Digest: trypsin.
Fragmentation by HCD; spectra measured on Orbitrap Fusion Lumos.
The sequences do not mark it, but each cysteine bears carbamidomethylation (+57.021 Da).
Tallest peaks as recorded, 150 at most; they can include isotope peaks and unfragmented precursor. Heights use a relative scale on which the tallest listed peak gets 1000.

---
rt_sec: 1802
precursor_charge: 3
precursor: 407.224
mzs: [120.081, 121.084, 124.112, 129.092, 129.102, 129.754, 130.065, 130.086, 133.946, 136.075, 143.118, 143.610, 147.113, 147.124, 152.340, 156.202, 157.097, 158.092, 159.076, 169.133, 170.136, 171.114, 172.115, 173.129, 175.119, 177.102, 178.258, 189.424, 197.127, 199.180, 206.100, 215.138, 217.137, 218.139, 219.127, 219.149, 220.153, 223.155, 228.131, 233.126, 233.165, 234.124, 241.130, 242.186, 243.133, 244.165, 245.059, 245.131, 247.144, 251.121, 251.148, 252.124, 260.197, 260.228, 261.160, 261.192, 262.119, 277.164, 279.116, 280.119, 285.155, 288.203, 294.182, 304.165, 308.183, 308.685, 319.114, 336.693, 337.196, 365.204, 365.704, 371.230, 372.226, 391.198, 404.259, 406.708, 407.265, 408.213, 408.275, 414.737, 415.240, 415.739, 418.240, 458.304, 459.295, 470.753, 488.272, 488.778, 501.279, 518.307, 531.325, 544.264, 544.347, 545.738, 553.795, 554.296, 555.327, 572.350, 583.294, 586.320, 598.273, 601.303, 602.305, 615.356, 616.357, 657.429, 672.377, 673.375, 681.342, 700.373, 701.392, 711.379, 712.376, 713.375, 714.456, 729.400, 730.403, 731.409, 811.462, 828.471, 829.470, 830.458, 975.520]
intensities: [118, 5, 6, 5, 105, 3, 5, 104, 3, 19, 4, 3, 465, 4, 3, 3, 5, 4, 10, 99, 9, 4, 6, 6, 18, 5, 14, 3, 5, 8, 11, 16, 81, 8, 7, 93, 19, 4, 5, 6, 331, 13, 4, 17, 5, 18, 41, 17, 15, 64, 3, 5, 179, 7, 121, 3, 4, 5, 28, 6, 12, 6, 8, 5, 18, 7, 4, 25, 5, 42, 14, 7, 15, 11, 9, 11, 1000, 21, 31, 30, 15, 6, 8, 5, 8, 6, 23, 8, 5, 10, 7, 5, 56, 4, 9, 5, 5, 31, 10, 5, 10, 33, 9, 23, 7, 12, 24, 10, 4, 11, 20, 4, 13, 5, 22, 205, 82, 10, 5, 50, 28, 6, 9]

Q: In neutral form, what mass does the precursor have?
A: Taking the proton mass 1.00728 off the m/z and then multiplying by 3 gives 1218.650 Da.

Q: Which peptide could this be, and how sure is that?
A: IMFVGGPNTRK
Certainty: 99%

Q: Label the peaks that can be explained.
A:
120.081	immonium F
121.084	immonium F isotope
129.102	y1-H2O
130.086	y1-NH3
147.113	y1
157.097	int(VG)
217.137	a2
218.139	a2 isotope
219.149	int(FV-CO)
220.153	int(FV-CO) isotope
245.131	b2
247.144	int(FV)
251.121	int(MF-CO)
252.124	int(MF-CO) isotope
279.116	int(MF)
280.119	int(MF) isotope
304.165	int(FVG)
308.183	y5 2+
308.685	y5 2+ isotope
336.693	y6 2+
337.196	y6 2+ isotope
365.204	y7 2+
365.704	y7 2+ isotope
404.259	y3
414.737	y8 2+
415.240	y8 2+ isotope
415.739	y8 2+ 2nd isotope
488.272	y9 2+
488.778	y9 2+ isotope
501.279	y4-NH3
518.307	y4
553.795	y10 2+
554.296	y10 2+ isotope
615.356	y5
616.357	y5 isotope
672.377	y6
673.375	y6 isotope
711.379	y7-H2O
712.376	y7-NH3
713.375	y7-NH3 isotope
729.400	y7
730.403	y7 isotope
731.409	y7 2nd isotope
828.471	y8
829.470	y8 isotope